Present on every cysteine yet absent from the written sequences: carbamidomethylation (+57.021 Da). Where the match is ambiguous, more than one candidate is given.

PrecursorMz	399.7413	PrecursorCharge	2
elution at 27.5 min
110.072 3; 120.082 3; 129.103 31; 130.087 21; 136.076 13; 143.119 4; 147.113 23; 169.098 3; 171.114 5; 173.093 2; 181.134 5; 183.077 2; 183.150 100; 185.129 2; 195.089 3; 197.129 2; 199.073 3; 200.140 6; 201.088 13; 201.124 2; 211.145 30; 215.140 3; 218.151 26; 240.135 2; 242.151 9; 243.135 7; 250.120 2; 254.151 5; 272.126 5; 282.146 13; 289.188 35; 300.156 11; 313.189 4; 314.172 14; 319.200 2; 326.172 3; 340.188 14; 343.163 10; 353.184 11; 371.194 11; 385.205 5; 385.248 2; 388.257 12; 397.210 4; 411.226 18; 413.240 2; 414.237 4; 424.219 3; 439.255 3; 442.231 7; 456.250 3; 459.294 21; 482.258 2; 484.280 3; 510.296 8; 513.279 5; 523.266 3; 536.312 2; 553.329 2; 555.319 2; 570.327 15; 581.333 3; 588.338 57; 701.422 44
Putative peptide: PLEAVAAK, confident
Precursor error: +4.2 ppm; From protein: Secretoglobin family 1D member 1 (SCGB1D1, O95968); Location: 52-59; Taxon: Homo sapiens; Observed mass: 797.468 Da; Order taken from the database: none
Assigned peaks:
147.113 → y1
218.151 → y2
289.188 → y3
388.257 → y4
459.294 → y5
588.338 → y6
701.422 → y7
211.145 → b2
340.188 → b3
411.226 → b4
510.296 → b5
581.333 → b6
129.103 → y1-H2O
130.087 → y1-NH3
200.140 → y2-H2O
201.124 → y2-NH3
570.327 → y6-H2O
183.150 → a2
143.119 → internal AV-CO
171.114 → internal AV
173.093 → internal EA-CO
183.077 → internal EA-H2O
201.088 → internal EA
215.140 → internal LE-CO
242.151 → internal AVA
243.135 → internal LE
282.146 → internal EAV-H2O
300.156 → internal EAV
313.189 → internal AVAA
314.172 → internal LEA
371.194 → internal EAVA
413.240 → internal LEAV

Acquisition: Organism of origin: Homo sapiens. Fragmented using HCD.